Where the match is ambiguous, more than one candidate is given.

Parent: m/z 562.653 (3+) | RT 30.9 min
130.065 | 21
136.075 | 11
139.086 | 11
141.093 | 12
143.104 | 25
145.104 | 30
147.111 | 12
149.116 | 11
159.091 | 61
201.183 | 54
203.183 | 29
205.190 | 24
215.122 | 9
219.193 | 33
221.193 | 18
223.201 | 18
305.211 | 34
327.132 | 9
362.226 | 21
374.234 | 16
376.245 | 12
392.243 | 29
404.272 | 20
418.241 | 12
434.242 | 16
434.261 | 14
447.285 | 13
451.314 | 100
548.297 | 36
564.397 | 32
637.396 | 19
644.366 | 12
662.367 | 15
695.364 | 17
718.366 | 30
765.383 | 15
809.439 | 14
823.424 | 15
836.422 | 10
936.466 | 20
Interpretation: [iTRAQ8plex]-SPNDFALWK[iTRAQ8plex]
Confidence: 99%
Mods: an iTRAQ 8-plex tag on the N-terminus and an iTRAQ 8-plex tag on K9 | Formula: C65[13C]14H120N18[15N]2O20 | Calculated monoisotopic mass: 1684.9398 Da | Share of listed intensity explained: 32% | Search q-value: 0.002 | Protein: Cysteine--tRNA ligase, cytoplasmic (CARS1, A0ABI7W6C8) | Protein positions: 399-407 | Species: Felis catus | Residues whose order the peaks leave open: P2-D4, F5-A6
Identified fragments:
W immonium	159.091
cleaved tag	305.211
b1	392.243
y1	451.314
y2	637.396
b4	718.366
b6	936.466

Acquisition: The specimen is from Felis catus. Sample details: time: 7 days post-infection. Proteolysis was carried out with trypsin. The data come from TripleTOF 5600.